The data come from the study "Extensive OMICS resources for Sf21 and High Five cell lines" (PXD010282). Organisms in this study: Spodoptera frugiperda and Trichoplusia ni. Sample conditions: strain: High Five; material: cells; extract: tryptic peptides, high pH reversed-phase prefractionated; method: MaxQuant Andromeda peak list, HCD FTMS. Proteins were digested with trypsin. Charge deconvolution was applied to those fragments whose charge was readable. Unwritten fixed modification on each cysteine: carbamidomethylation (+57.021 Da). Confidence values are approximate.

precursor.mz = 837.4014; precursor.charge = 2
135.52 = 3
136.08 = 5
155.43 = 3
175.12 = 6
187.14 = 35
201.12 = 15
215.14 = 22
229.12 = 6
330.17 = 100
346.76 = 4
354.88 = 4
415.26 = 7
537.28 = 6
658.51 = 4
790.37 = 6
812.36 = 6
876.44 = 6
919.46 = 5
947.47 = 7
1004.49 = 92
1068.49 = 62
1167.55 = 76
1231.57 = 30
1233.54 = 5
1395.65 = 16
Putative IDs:
* TLDIYGAQQM(+15.99)AQYR (prob. 99%)
Mass error: +0.2 ppm
Explained intensity: 82%
Backbone bonds with an ion: 6 of 13
Assigned peaks:
m/z 136.08: immonium Y
m/z 175.12: y1
m/z 187.14: a2
m/z 201.12: int LD-CO
m/z 215.14: b2
m/z 229.12: int LD
m/z 330.17: b3
m/z 537.28: y4
m/z 812.36: y6
m/z 947.47: y8-CH4SO
m/z 1004.49: y9-CH4SO
m/z 1068.49: y9
m/z 1167.55: y10-CH4SO